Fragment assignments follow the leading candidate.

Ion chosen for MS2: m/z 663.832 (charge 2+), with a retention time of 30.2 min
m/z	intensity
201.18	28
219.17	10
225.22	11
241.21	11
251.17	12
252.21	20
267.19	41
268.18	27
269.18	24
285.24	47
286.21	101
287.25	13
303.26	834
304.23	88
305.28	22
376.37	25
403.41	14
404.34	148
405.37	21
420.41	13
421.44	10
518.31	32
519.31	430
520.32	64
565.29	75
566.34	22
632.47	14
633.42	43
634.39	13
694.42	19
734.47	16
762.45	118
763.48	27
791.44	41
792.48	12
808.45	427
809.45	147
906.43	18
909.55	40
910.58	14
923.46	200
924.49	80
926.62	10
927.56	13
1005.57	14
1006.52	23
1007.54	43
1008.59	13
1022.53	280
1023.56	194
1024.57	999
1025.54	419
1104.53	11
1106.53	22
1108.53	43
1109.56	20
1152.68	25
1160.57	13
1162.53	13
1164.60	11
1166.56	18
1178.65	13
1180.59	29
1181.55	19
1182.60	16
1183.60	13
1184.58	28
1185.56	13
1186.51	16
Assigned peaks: 303.26 y2; 565.29 y4; 808.45 y6; 923.46 y7; 404.34 b1; 519.31 b2; 633.42 b3; 762.45 b4; 909.55 b5; 1024.57 b6; 1152.68 b7; 285.24 y2-H2O; 286.21 y2-NH3; 791.44 y6-NH3; 1006.52 b6-H2O; 1007.54 b6-NH3; 376.37 a1; 405.37 b1 M+1; 520.32 b2 M+1; 566.34 y4 M+1; 634.39 b3 M+1; 763.48 b4 M+1; 792.48 y6-NH3 M+1; 809.45 y6 M+1; 910.58 b5 M+1; 924.49 y7 M+1; 1008.59 b6-NH3 M+1; 1025.54 b6 M+1
Potential peptides: {"[+304.2054]-VDNEFDQR": "99%"}
PTMs: an iTRAQ 8-plex tag on the N-terminus; Intensity explained: 78%; Cleavages seen: 7 of 7; Measured neutral mass: 1325.649 Da; Residues the ladder does not order: none

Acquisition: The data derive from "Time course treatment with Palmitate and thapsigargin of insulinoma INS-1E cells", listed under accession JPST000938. Sampled organism(s): Rattus rattus. Recorded for this sample: material: INS-1E insulinoma cells; strain: INS-1E. Enzyme: trypsin. Instrument: LTQ Orbitrap Velos, CID. Fragment m/z values are accurate only to about 0.5.